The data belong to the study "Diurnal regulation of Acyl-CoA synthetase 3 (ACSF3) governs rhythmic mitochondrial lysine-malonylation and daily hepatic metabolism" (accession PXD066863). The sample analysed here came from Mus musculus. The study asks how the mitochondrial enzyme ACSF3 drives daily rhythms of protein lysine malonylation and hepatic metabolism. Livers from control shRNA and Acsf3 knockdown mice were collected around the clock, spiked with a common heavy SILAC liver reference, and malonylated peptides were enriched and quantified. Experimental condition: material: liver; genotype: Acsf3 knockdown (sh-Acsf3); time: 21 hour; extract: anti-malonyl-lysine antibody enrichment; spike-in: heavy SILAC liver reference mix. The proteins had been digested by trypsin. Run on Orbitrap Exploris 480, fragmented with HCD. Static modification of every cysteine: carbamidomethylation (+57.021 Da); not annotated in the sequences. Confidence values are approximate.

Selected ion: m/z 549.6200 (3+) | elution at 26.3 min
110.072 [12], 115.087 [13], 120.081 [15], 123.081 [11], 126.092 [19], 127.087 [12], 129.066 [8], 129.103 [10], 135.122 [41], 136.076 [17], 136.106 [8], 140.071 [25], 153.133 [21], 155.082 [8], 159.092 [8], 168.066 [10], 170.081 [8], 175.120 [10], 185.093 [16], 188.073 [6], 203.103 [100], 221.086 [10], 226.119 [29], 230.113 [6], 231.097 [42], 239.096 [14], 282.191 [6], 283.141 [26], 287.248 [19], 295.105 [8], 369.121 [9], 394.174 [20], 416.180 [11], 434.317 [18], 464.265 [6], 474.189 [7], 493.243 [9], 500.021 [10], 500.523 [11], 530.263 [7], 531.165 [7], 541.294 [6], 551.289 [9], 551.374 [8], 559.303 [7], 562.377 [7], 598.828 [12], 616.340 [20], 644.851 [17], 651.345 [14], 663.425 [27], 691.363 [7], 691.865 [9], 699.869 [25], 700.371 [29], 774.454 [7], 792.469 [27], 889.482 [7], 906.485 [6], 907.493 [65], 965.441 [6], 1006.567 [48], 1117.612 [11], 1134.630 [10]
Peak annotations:
y1 153.133
y2 287.248
y3 434.317
y4 562.377
y5 663.425
y6 792.469
y7 907.493
y8 1006.567
y9 1134.630
y10^2+ 616.340
y11^2+ 644.851
b2 231.097
b4 416.180
y1-18 135.122
y1-17 136.106
y6-18 774.454
y7-18 889.482
y9-17^2+ 559.303
y12-18^2+ 699.869
y12-17^2+ 700.371
a2 203.103
internal-GP-28 127.087
internal-GP 155.082
internal-PQ 226.119
internal-TQ 230.113
internal-FK[+6.0201] 282.191
internal-QGP 283.141
immonium F 120.081
Top candidate: TEQGPQVDETQFK[+6.0201]K[+6.0201] - secure, 99%
Calculated mass: 1645.8350 Da | Protein: Aldehyde dehydrogenase, mitochondrial (Aldh2, P47738) | Taxon: Mus musculus